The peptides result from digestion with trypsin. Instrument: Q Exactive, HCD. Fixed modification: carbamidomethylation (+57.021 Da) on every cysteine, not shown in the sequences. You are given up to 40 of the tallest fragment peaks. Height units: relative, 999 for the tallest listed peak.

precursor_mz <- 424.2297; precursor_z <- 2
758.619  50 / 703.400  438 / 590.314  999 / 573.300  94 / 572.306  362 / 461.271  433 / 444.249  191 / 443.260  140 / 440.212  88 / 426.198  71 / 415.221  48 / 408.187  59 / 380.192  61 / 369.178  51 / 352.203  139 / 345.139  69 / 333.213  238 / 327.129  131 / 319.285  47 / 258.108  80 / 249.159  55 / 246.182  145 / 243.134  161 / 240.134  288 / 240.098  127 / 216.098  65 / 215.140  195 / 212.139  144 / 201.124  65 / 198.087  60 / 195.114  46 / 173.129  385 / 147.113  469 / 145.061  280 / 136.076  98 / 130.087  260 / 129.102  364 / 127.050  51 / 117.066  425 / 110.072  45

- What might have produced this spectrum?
  #1 GSLEQSVK [almost certain, 99%]

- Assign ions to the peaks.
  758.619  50 ? / 703.400  438 y6 / 590.314  999 y5 / 573.300  94 ? / 572.306  362 y5-H2O / 461.271  433 y4 / 444.249  191 y4-NH3 / 443.260  140 y4-H2O / 440.212  88 ? / 426.198  71 ? / 415.221  48 prec-H2O²⁺ / 408.187  59 ? / 380.192  61 ? / 369.178  51 b4-H2O / 352.203  139 y6²⁺ / 345.139  69 internal EQS / 333.213  238 y3 / 327.129  131 internal EQS-H2O / 319.285  47 ? / 258.108  80 internal EQ / 249.159  55 ? / 246.182  145 y2 / 243.134  161 internal LE / 240.134  288 b3-H2O / 240.098  127 internal EQ-H2O / 216.098  65 internal QS / 215.140  195 internal LE-CO / 212.139  144 ? / 201.124  65 internal SL / 198.087  60 internal QS-H2O / 195.114  46 ? / 173.129  385 internal SL-CO / 147.113  469 y1 / 145.061  280 b2 / 136.076  98 ? / 130.087  260 y1-NH3 / 129.102  364 y1-H2O / 127.050  51 b2-H2O / 117.066  425 a2 / 110.072  45 ?

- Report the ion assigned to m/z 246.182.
  m/z 246.182, ion y2, the last 2 residues (VK), charge 1+.